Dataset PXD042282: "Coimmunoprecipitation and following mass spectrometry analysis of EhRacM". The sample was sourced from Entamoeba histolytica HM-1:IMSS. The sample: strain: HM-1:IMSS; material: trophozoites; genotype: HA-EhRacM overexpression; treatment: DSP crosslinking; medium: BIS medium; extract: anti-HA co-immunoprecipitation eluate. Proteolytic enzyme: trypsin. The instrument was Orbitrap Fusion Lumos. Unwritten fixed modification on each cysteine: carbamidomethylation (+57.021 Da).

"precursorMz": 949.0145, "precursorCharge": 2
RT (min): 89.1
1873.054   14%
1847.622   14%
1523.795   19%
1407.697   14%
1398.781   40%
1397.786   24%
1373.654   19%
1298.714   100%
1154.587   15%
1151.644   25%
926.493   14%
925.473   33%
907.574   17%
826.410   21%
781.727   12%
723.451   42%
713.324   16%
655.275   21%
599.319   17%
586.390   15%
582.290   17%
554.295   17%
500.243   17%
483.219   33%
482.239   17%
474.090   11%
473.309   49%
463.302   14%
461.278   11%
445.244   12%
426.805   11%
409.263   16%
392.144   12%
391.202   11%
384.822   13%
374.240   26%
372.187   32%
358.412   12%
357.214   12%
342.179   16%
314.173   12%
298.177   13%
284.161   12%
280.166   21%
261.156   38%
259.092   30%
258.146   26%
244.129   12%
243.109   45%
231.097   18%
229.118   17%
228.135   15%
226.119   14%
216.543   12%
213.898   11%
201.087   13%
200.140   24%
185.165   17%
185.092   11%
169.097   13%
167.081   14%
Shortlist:
1. SGLNQVFDEAIHIVLNK, probability 0.99
PTMs: none; Precursor mass error: +2.1 ppm; Explained intensity: 60%; Bonds covered: 11 of 16; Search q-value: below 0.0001; Stretches of unproven order: S1-L3, D8-E9, A10-I11, N16-K17
Fragment matches:
200.140 → internal-LN-CO
201.087 → internal-EA
228.135 → internal-LN
243.109 → internal-NQ
244.129 → y2-NH3+
258.146 → b3+
261.156 → y2+
314.173 → internal-EAI
342.179 → internal-NQV
357.214 → y3-NH3+
372.187 → b4+
374.240 → y3+
392.144 → internal-FDE
463.302 → internal-IHIV
473.309 → y4+
482.239 → b5-H2O+
483.219 → b5-NH3+
500.243 → b5+
582.290 → b6-NH3+
586.390 → y5+
599.319 → b6+
723.451 → y6+
907.574 → y8+
1151.644 → y10+
1298.714 → y11+
1397.786 → y12+
1398.781 → y12+ iso1
1407.697 → b13-NH3+
1523.795 → b14+